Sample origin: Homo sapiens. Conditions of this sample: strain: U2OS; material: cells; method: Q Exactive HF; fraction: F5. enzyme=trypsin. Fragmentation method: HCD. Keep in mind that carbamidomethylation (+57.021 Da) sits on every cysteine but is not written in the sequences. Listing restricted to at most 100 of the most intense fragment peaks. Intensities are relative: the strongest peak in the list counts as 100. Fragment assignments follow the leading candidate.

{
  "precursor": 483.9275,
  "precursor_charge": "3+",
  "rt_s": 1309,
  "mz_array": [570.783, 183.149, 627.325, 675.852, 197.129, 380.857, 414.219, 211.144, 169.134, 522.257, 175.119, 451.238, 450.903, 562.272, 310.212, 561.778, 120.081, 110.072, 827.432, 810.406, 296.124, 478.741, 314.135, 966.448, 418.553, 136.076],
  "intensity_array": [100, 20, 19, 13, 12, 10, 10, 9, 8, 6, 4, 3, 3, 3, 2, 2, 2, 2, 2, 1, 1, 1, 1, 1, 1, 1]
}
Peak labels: 175.119: y1 +R | 827.432: y7 | 414.219: y7++ | 478.741: y8++ +E | 522.257: y9++ +S | 570.783: y10++ +P | 380.857: y10+++ | 627.325: y11++ +L | 418.553: y11+++ | 675.852: y12++ +P | 450.903: y12+++ | 197.129: b2 +VP | 310.212: b3 +L | 810.406: y7-NH3 | 561.778: y10-H2O++ | 562.272: y10-NH3++ | 169.134: a2 | 183.149: int PL-CO | 211.144: int PL | 296.124: int PSE-H2O | 314.135: int PSE | 451.238: y12+++ 13C
Assignment: VPLPSEPMNPGRR (confidence 0.99)
Mods: none
Precursor error: +3.3 ppm
Bonds covered: 7 of 12
Species: Homo sapiens